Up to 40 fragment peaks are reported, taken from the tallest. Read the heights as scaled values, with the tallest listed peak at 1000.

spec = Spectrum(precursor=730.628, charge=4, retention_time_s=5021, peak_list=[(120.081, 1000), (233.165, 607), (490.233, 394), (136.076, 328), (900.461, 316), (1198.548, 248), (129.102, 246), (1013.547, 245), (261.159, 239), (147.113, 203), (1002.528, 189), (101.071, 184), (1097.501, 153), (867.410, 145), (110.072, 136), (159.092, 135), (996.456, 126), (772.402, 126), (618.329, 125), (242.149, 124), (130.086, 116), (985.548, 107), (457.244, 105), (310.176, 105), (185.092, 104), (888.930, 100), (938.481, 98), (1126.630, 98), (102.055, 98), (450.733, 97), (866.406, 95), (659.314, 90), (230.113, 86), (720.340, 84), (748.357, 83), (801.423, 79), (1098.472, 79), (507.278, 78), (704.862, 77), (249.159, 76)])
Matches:
#1 MLREELQLLQEQGSYVGEVVKPMDK | fairly confident, 90%
Monoisotopic mass: 2918.4882 Da
Backbone bonds with an ion: 10 of 24
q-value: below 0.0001
Neutral mass: 2918.483 Da
Interpreted peaks: 490.23 is y4 | 136.08 is immonium Y | 900.46 is b7 | 129.10 is y1-H2O | 1013.55 is b8 | 147.11 is y1 | 1002.53 is y9 | 101.07 is immonium Q | 772.40 is b6 | 618.33 is y5 | 130.09 is y1-NH3 | 985.55 is a8 | 888.93 is y16-NH3 2+ | 1126.63 is b9 | 102.06 is immonium E | 450.73 is b7 2+ | 659.31 is b5 | 507.28 is b8 2+ | 704.86 is y13 2+

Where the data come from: Source species: Drosophila melanogaster. Digestion of the proteins employed trypsin. Mass spectrometer: Q Exactive. Fragmentation method: HCD.